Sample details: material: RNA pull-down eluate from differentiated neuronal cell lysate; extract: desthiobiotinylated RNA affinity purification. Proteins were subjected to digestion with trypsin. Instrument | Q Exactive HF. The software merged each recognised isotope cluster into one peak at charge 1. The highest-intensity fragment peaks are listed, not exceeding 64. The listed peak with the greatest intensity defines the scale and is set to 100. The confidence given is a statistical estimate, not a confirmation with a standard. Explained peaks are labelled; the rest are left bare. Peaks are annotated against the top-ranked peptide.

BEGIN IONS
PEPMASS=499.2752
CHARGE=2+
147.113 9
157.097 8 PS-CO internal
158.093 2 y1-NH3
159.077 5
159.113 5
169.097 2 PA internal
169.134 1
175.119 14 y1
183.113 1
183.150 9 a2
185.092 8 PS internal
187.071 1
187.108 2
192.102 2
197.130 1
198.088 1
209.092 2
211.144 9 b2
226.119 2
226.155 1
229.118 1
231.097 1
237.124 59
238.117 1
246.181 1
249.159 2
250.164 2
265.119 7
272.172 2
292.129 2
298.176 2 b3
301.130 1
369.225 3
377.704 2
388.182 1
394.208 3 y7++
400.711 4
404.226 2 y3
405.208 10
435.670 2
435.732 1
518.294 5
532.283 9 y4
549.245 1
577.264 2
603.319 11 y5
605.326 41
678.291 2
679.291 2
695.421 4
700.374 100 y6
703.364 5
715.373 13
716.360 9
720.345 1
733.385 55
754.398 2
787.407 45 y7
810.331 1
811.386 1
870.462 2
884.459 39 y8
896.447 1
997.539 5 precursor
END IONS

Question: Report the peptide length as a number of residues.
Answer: 9 amino acid residues.

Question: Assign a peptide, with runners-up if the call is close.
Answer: LPSPAQTQR
Chance of being right: 0.99

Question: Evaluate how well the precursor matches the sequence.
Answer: m/z (calc) = 499.2749; error = +0.6 ppm.

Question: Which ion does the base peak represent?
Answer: At m/z 700.374 the ion is y6, which denotes the last 6 residues (PAQTQR), charge 1+.

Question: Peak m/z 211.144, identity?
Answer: Identity of m/z 211.144: b2 - the first 2 residues (LP), charge 1+.